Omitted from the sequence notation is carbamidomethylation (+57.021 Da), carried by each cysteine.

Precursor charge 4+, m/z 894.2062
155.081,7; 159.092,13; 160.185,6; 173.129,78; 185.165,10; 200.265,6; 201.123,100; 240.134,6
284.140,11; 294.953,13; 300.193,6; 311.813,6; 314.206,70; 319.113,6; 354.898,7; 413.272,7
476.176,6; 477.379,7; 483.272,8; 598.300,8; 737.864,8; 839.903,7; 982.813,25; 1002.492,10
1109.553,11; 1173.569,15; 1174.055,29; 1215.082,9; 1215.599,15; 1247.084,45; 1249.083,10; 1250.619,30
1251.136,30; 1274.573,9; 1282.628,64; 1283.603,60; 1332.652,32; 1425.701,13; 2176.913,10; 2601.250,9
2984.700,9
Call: SIIVSAGPWVAFEQSNFRGEM(ox)FILEKGEYPR, doubtful, 35%; alternatively SIIVSAGPWVAFEQSNFRGEMFILEKGEYP(ox)R, doubtful, 5%
Fragment annotation (first sequence): 201.123: b2, 173.129: a2, 314.206: b3, 1282.628: y21²⁺, 1283.603: b23-NH3²⁺, 1247.084: y20²⁺, 1250.619: y21-CH4SO²⁺, 982.813: y24³⁺, 1173.569: y19²⁺, 159.092: Imm-W, 284.140: internal-PW, 413.272: b4, 155.081: internal-GP, 300.193: internal-IVS

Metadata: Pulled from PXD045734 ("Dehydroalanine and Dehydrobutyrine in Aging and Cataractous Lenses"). Organism(s): Homo sapiens. Recorded for this sample: material: lens fiber cells; extract: urea-insoluble fraction; lens region: cortex. The protein sample was treated with trypsin for digestion. Fragment spectra were generated by HCD and measured on Q Exactive.